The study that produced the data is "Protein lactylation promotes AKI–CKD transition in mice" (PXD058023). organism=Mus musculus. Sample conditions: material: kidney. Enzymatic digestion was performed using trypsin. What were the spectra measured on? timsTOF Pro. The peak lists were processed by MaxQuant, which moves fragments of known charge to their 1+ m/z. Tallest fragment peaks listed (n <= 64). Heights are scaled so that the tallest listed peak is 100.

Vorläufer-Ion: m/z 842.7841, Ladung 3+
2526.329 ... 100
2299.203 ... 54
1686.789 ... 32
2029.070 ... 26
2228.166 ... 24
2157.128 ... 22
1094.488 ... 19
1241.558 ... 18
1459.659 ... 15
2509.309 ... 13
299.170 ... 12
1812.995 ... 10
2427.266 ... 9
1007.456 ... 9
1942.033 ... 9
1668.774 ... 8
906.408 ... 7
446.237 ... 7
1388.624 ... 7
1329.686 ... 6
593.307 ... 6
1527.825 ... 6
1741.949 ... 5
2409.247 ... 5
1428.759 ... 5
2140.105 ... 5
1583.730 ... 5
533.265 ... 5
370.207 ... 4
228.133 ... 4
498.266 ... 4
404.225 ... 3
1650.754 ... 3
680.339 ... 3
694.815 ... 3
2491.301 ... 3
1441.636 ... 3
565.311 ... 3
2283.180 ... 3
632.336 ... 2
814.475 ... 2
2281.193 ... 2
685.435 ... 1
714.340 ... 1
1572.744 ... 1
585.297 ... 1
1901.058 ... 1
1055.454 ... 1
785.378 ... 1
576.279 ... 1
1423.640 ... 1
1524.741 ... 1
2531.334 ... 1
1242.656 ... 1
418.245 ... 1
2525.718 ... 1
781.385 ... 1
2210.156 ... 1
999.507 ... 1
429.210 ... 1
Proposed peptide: VQAAQSEAK(hib)VVSQYHELVVQAR, probability 90%
Monoisotopic mass: 2525.3238 Da | Mass error: +2.6 ppm | Explained intensity: 63% | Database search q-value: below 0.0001 | Species: Mus musculus | Residues the ladder does not order: Q13-H15, L17-Q20, A21-R22
Ion assignments:
m/z 2526.329: p
m/z 2299.203: y(20)
m/z 2029.070: y(17)
m/z 2228.166: y(19)
m/z 2157.128: y(18)
m/z 299.170: b(3)
m/z 1812.995: y(15)
m/z 2427.266: y(21)
m/z 1942.033: y(16)
m/z 1329.686: y(11)
m/z 1527.825: y(13)
m/z 1741.949: y(14)
m/z 2409.247: y(21)-H2O
m/z 1428.759: y(12)
m/z 2140.105: y(18)-NH3
m/z 370.207: b(4)
m/z 228.133: b(2)
m/z 498.266: b(5)
m/z 814.475: y(7)
m/z 2281.193: b(20)
m/z 685.435: y(6)
m/z 714.340: b(7)
m/z 585.297: b(6)
m/z 785.378: b(8)
m/z 1242.656: y(10)
m/z 2210.156: y(19)-H2O
m/z 999.507: b(9)